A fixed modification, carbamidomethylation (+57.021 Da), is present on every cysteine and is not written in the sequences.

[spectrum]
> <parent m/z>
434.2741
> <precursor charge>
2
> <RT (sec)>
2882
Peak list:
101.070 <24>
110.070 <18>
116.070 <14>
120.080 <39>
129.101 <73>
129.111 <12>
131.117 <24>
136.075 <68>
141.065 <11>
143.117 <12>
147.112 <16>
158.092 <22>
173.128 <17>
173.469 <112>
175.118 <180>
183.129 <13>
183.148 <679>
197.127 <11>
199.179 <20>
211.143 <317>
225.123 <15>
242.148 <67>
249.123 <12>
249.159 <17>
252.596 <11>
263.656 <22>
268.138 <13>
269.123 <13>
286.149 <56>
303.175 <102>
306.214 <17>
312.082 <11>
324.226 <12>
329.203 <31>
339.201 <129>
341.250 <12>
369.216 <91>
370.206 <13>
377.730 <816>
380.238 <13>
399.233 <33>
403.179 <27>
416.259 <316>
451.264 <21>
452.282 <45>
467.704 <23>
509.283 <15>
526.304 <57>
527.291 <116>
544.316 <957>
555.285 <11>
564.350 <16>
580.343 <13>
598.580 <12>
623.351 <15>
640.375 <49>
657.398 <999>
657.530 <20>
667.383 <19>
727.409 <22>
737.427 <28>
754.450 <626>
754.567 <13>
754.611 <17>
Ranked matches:
  LPLQLQR [0.99]
Mass error: -0.2 ppm
Intensity explained: 88%
Backbone bonds with an ion: 6 of 6
Protein: Erythrocyte band 7 integral membrane-like isoform X2 (ROHU_016234, A0A498NKN9)
Location: 126-132
Species: Labeo rohita
Neutral mass: 866.534 Da
Fragment assignments: 101.070 -> immonium Q; 129.111 -> immonium R; 158.092 -> y1-NH3; 175.118 -> y1; 183.148 -> a2; 211.143 -> b2; 242.148 -> int. LQ; 286.149 -> y2-NH3; 303.175 -> y2; 306.214 -> b3-H2O; 324.226 -> b3; 329.203 -> y5++; 339.201 -> int. PLQ; 369.216 -> y6-NH3++; 370.206 -> int. QLQ; 377.730 -> y6++; 399.233 -> y3-NH3; 416.259 -> y3; 452.282 -> b4; 526.304 -> y4-H2O; 527.291 -> y4-NH3; 544.316 -> y4; 580.343 -> int. PLQLQ; 640.375 -> y5-NH3; 657.398 -> y5; 737.427 -> y6-NH3; 754.450 -> y6

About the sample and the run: Organism: Labeo rohita. SDS lysis, FASP trypsin digestion, C18 tip cleanup; 1 ug peptides on Easy-nLC 1200 with Orbitrap Fusion, 120 min gradient, DDA, label-free quantification. Sample conditions: material: intestine tissue; treatment: vehicle (PBS injection); time: 48 hours post infection. The peptides result from digestion with trypsin. Mass spectrometer Orbitrap Fusion, fragmentation HCD.